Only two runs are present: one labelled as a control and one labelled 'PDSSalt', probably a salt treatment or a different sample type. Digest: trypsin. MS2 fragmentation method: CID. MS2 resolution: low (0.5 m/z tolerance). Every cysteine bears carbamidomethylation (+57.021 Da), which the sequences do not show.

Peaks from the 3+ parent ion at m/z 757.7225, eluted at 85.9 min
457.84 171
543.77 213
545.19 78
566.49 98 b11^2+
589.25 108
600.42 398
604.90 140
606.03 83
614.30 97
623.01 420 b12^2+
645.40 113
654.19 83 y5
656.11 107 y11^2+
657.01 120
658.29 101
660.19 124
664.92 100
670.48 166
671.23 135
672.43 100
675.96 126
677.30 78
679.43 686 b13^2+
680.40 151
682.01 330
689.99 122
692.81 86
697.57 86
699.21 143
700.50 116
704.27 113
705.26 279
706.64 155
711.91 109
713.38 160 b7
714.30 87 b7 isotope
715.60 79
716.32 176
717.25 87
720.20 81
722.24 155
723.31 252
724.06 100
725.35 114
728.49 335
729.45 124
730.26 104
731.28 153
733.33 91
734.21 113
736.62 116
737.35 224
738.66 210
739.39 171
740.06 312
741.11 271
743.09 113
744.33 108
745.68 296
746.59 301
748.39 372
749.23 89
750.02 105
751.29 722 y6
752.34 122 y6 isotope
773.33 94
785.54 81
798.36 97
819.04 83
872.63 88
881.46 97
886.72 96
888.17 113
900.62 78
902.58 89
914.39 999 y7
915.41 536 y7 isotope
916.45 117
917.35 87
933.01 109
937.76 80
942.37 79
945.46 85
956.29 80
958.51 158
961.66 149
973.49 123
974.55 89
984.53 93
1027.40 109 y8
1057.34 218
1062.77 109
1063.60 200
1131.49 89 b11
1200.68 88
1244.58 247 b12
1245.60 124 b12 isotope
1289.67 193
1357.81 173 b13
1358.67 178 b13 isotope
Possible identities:
1. SAPTLNETFLGLLYPTENYK | highly likely
Mods: none
Molecular formula: C105H159N23O33
Monoisotopic mass: 2270.1471 Da
Error: -0.6 ppm
Intensity explained: 30%
Bond coverage: 7 of 19
Observed mass: 2270.146 Da
Order not fixed by the main ion series: S1-E7, T8-F9, L10-G11, T16-K20